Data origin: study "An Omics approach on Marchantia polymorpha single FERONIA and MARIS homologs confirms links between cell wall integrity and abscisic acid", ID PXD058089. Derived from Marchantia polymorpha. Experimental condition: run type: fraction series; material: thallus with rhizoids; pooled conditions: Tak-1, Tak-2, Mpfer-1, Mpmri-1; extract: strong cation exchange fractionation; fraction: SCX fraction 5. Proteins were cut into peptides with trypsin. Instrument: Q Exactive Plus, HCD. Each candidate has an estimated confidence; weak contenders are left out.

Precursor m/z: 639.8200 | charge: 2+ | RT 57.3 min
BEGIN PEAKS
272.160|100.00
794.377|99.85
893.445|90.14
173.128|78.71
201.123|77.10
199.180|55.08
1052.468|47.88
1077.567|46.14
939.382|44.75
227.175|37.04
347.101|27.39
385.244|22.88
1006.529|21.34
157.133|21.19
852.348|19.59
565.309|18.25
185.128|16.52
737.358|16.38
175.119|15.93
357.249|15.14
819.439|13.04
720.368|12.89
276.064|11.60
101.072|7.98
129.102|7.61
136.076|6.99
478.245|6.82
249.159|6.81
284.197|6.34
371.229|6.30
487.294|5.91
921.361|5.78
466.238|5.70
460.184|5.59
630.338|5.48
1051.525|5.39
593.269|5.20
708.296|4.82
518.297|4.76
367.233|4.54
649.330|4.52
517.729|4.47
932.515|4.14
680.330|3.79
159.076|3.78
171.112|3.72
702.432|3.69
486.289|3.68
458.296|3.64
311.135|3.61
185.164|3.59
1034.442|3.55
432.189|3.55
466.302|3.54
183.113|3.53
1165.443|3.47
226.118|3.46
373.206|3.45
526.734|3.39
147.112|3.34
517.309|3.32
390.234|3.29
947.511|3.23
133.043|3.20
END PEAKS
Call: LILSGSDDMTAR - confident
Modifications: none
Molecular formula: C52H91N15O20S
Error: -2.4 ppm
Share of listed intensity explained: 24%
Protein: Uncharacterized protein (AXG93_1163s1140, A0A176VW97)
Position in protein: 381-392
Species: Marchantia polymorpha
Neutral mass: 1277.625 Da
Peak annotations:
175.119 → y1
478.245 → y4
593.269 → y5
708.296 → y6
852.348 → y8
939.382 → y9
1052.468 → y10
526.734 → y10++
227.175 → b2
921.361 → y9-H2O
1034.442 → y10-H2O
517.729 → y10-H2O++
466.302 → b5-H2O
199.180 → a2
371.229 → ILSG internal